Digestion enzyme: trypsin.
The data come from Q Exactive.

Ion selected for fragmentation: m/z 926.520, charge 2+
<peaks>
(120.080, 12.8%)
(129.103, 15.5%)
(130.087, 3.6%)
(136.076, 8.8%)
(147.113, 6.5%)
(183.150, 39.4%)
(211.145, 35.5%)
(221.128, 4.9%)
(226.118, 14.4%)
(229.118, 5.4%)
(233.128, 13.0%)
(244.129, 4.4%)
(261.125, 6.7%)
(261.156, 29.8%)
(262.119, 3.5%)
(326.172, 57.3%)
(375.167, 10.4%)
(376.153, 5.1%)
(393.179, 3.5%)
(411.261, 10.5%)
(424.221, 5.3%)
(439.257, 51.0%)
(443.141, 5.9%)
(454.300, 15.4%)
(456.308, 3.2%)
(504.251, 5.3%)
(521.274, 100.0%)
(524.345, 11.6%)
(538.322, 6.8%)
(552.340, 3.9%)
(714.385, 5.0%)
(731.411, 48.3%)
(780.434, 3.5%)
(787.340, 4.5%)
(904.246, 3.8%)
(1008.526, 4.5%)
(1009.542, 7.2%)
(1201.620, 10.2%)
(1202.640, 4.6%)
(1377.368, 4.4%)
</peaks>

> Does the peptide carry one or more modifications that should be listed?
No modification to report.

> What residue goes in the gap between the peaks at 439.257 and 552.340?
Gap of 113.083 observed, consistent with residue mass 113.084 for leucine or isoleucine (L/I).

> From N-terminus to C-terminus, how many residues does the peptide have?
It contains 17 residues.

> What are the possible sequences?
IPIDLVGNADIPLPYNK (confidence 0.98)

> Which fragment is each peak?
y4 at 521.274, int(PID) at 326.172, b4 at 439.257, y6 at 731.411, a2 at 183.150, b2 at 211.145, y2 at 261.156, y1-H2O at 129.103, int(PY-CO) at 233.128, a5 at 524.345, a4 at 411.261, int(PYN) at 375.167, y11 at 1201.620, imm Y at 136.076, int(PIDLV) at 538.322, int(PY) at 261.125, y1 at 147.113, int(ID) at 229.118, y3 at 424.221, y4-NH3 at 504.251, y6-NH3 at 714.385, y2-NH3 at 244.129, b5 at 552.340, y1-NH3 at 130.087

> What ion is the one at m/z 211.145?
It is b2 at m/z 211.145: the first 2 residues (IP), charge 1+.

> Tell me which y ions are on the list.
y1, y2, y3, y4, y6 and y11.

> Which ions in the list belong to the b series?
b2, b4 and b5.

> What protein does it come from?
Uncharacterized protein (FUT82_11905, A0AAE6IUL9, Treponema phagedenis), residues 380 to 396 (not unique: other genes encoding it, 3).